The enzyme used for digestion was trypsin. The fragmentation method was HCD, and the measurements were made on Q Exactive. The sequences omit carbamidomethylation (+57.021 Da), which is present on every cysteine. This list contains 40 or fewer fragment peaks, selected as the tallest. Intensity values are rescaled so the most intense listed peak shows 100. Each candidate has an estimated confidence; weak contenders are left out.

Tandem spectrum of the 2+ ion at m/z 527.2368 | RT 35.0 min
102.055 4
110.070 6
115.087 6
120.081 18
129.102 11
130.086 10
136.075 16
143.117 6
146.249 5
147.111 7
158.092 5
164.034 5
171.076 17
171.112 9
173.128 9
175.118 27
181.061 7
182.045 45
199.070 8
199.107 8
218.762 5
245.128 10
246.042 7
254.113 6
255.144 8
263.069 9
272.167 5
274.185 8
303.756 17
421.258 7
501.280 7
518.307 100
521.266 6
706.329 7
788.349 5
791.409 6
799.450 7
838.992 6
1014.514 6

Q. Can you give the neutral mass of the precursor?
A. Neutral mass: 1052.459 Da; formula: (m/z − 1.00728) × 2.

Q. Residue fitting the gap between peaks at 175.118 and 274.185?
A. They sit 99.067 apart, and that matches valine (V) (residue mass 99.068).

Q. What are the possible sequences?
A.
1. DM(ox)TGDPFVR | almost certain

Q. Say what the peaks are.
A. 518.307 [y4]; 175.118 [y1]; 120.081 [imm. F]; 245.128 [int. PF]; 263.069 [b2]; 199.070 [b2-CH4SO]; 274.185 [y2]; 501.280 [y4-NH3]; 421.258 [y3]; 791.409 [y7]; 158.092 [y1-NH3]

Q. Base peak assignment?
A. The signal at m/z 518.307 is annotated y4: the last 4 residues (PFVR), charge 1+.

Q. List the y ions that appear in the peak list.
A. y1, y2, y3, y4 and y7.

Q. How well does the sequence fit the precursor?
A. Calculated m/z: 527.2371; error: -0.6 ppm.

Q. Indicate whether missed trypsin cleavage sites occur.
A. None present.